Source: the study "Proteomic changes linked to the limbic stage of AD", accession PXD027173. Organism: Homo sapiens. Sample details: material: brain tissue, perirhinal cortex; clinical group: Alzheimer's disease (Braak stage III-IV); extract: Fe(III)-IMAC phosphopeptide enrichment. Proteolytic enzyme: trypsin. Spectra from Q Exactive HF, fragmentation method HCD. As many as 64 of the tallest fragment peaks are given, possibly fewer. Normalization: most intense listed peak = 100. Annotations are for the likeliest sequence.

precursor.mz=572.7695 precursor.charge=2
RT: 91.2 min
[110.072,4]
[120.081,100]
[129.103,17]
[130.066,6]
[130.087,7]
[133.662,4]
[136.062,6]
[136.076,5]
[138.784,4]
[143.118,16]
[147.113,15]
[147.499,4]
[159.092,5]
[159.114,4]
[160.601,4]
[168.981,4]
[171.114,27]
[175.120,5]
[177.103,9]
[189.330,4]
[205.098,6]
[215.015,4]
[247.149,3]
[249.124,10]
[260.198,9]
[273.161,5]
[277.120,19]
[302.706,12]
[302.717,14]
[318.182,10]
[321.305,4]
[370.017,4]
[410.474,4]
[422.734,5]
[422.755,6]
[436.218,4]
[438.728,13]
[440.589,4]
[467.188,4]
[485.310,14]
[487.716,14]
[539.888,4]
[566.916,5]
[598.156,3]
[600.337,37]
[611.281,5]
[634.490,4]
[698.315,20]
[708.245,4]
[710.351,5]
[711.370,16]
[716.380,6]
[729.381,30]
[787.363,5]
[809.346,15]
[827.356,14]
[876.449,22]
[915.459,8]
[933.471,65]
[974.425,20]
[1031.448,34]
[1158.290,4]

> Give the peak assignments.
m/z 120.08: imm(F)
m/z 933.47: y(9)-H3PO4
m/z 600.34: y(6)-H3PO4
m/z 1031.45: y(9)
m/z 729.38: y(7)-H3PO4
m/z 171.11: b(2)
m/z 876.45: y(8)-H3PO4
m/z 974.43: y(8)
m/z 698.32: y(6)
m/z 277.12: internal-FE
m/z 129.10: y(1)-H2O
m/z 143.12: a(2)
m/z 809.35: y(7)-H2O
m/z 147.11: y(1)
m/z 487.72: y(8)^2
m/z 485.31: y(5)-H3PO4
m/z 827.36: y(7)
m/z 438.73: y(8)-H3PO4^2
m/z 249.12: internal-FE-CO
m/z 318.18: b(3)
m/z 260.20: y(2)
m/z 177.10: internal-GF-CO
m/z 130.09: y(1)-NH3
m/z 205.10: internal-GF
m/z 787.36: b(8)-H3PO4

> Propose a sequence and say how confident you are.
LGFEDGS[Phospho]VLK
Certainty: 99%
Other contenders: none

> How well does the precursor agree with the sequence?
By calculation the m/z is 572.7679, which means an error of +2.7 ppm.

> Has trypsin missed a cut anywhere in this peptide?
None.

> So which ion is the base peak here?
The ion imm(F) accounts for m/z 120.081: the immonium ion of phenylalanine.